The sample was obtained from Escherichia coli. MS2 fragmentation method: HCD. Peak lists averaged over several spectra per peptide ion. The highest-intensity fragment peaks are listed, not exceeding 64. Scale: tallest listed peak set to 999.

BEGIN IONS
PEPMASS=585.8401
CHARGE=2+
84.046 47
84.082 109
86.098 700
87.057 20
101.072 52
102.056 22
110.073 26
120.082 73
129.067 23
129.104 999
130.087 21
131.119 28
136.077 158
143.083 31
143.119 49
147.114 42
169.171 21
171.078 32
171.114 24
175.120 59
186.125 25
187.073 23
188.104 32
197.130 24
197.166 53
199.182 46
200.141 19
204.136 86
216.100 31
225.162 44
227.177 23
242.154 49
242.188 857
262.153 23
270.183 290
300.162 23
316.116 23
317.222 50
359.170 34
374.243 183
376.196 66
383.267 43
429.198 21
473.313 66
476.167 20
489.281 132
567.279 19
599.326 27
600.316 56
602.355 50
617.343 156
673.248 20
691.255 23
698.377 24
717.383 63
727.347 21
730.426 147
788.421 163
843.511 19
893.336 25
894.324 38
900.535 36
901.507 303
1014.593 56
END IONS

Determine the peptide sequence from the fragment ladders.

From precursor m/z 585.8401 and charge 2+, the neutral mass comes to 1169.666 Da.

The y ladder begins at 19.018 (water plus a proton) and is read from the C-terminus:
y1 147.114: +128.096 = K
y2 204.136: +57.022 = G
y3 317.222: +113.086 = L/I
y4 374.243: +57.021 = G
y5 473.313: +99.070 = V
y6 602.355: +129.042 = E
y7 717.383: +115.028 = D
y8 788.421: +71.038 = A
y9 901.507: +113.086 = L/I
y10 1014.593: +113.086 = L/I
Whole peptide (MH+) minus the last y ion: 156.08 = a gap consistent with G + V

Beginning at a proton (1.007), read the b ions from the N-terminus:
b2 270.183: +269.176 = a gap consistent with L/I + R
b3 383.267: +113.084 = L/I
b? 698.377: +315.110 = a gap consistent with E + W

The steps fix (156.08 Da)LLADEVGLGK, where a mass stands for residues that they leave open. Read L as L or I.

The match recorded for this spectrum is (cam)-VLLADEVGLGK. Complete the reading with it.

156.08 = (cam)-V (calculated 156.090)
Whole peptide: calculated 1169.666 Da, measured 1169.666.

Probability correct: 0.99
Interpreted peaks: 84.046 imm E-18; 84.082 imm K-17; 86.098 imm L/I; 102.056 imm E; 129.104 a1; 130.087 y1-17; 143.119 internal-GL-28; 147.114 y1; 171.114 internal-GL; 186.125 y2-18; 187.073 internal-AD; 199.182 internal-LL-28; 204.136 y2; 227.177 internal-LL; 242.188 a2; 270.183 b2; 300.162 internal-LAD; 316.116 internal-ADE; 317.222 y3; 374.243 y4; 383.267 b3; 429.198 internal-LADE; 473.313 y5; 602.355 y6; 698.377 b6; 717.383 y7; 788.421 y8; 901.507 y9; 1014.593 y10